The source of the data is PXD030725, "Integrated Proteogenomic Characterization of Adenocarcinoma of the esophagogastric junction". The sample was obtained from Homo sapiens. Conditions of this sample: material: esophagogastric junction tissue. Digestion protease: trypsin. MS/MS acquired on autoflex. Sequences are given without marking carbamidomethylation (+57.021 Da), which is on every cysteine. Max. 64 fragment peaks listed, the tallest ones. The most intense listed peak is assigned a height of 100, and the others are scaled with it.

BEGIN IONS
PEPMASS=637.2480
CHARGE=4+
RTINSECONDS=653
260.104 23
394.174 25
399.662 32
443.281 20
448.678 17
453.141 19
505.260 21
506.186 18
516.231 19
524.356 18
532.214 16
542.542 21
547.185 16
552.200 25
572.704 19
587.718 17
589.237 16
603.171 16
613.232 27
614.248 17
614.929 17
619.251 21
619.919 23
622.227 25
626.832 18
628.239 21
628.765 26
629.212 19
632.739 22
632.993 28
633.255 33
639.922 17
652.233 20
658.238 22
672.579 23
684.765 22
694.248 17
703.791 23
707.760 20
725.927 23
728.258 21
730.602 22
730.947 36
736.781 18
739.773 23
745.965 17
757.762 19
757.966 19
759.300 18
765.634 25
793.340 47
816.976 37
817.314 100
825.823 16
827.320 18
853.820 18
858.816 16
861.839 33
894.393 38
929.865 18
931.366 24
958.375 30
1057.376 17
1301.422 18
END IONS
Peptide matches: {"PCVCNGHADECNTHTGACLGCR": "almost certain, 99%"}
Modifications: only the fixed ones; Formula: C96H152N36O36S5; Precursor error: -5.7 ppm; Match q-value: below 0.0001; Protein match: Laminin subunit beta-2 (LAMB2, P55268); Species: Homo sapiens; Observed mass: 2544.963 Da
Matched peaks: [(448.678, "b8^2"), (505.260, "y4"), (506.186, "b9^2"), (516.231, "y9^2"), (613.232, "b5-H2O"), (632.739, "parent-H2O^4"), (632.993, "parent-NH3^4"), (703.791, "y12^2"), (707.760, "b12^2"), (730.602, "y19^3"), (759.300, "y13-H2O^2"), (793.340, "y7"), (816.976, "y21^3"), (817.314, "y14-NH3^2"), (825.823, "y14^2"), (894.393, "y8"), (929.865, "y16^2"), (958.375, "y17^2")]